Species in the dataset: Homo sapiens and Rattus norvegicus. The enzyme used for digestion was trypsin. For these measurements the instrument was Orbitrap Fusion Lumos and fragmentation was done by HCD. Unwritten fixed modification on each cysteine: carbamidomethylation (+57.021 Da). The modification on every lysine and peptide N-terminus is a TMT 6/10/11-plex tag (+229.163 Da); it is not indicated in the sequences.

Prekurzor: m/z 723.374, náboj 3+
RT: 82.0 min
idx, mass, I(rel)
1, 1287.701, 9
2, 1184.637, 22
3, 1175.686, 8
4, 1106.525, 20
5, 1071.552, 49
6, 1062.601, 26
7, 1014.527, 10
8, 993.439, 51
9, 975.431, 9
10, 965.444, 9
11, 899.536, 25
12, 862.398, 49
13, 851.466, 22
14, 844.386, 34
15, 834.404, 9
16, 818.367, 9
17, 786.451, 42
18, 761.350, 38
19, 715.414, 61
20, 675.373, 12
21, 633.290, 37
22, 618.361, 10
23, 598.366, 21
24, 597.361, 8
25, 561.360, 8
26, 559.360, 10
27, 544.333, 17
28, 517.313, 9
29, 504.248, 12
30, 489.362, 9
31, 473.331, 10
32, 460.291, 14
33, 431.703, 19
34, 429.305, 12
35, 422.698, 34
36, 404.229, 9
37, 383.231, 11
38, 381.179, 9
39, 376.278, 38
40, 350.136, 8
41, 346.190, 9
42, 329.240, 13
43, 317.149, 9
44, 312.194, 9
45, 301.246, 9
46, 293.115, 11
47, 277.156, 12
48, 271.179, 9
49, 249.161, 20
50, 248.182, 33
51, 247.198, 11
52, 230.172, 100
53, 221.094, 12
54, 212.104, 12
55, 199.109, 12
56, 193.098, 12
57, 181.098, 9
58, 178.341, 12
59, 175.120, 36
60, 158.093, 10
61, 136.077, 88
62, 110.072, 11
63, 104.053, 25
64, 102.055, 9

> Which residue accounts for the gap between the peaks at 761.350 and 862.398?
Difference 101.048, in line with threonine (T) (residue mass 101.048).

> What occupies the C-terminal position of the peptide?
R, arginine.

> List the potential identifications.
1. GCGEQTMIYLAPTLAASR 0.99

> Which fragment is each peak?
102.06 (Imm-E), 104.05 (Imm-M), 136.08 (Imm-Y), 158.09 (y1-NH3+), 175.12 (y1+), 181.10 (int(PT-H2O)), 199.11 (int(PT)), 230.17 (cleaved tag), 249.16 (int(IY-CO)), 277.16 (int(IY)), 312.19 (int(PTL)), 383.23 (int(LAPT)), 404.23 (y4+), 504.25 (b3+), 517.31 (y5+), 618.36 (y6+), 633.29 (b4+), 715.41 (y7+), 761.35 (b5+), 786.45 (y8+), 834.40 (a6+), 844.39 (b6-H2O+), 862.40 (b6+), 899.54 (y9+), 965.44 (a7+), 975.43 (b7-H2O+), 993.44 (b7+), 1062.60 (y10+), 1106.53 (b8+), 1175.69 (y11+)